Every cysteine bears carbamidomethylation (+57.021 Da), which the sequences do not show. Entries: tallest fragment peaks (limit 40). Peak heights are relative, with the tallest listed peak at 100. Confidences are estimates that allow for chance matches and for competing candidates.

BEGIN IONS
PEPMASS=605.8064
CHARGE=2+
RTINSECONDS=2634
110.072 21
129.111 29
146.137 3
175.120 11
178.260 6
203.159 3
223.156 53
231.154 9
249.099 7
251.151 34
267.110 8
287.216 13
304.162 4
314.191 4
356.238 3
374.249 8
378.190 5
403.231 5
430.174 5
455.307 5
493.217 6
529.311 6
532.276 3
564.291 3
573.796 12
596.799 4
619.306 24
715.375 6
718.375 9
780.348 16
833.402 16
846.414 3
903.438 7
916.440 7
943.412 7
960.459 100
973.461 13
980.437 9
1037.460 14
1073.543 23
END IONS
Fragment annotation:
- 175.120: y1
- 529.311: y5
- 715.375: y7
- 846.414: y8
- 903.438: y9
- 960.459: y10
- 1073.543: y11
- 251.151: b2
- 223.156: a2
- 596.799: precursor-H2O²⁺
- 110.072: imm H
Ranked matches:
1. HIGGMGESPAVR	99%
Modifications: none
Elemental formula: C50H83N17O16S
Calculated monoisotopic mass: 1209.5924 Da
Precursor mass error: +4.8 ppm
Bonds covered: 7 of 11
Taxon: Rhizobium etli
Precursor neutral mass: 1209.598 Da
Residues whose order the peaks leave open: G6-E7, S8-V11

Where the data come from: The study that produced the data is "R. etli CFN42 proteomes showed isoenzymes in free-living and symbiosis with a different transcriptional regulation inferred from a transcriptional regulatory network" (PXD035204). The biological material was derived from Rhizobium etli CFN 42. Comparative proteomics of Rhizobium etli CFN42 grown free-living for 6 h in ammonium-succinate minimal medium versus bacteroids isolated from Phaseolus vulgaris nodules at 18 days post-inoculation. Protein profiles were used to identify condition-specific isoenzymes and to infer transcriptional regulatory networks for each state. Conditions of this sample: strain: CFN42; material: free-living cells; setting: free-living culture; time: 6 h growth; medium: minimal medium with ammonium chloride and succinate. Enzyme: trypsin. Instrument: LTQ (fragmentation by HCD).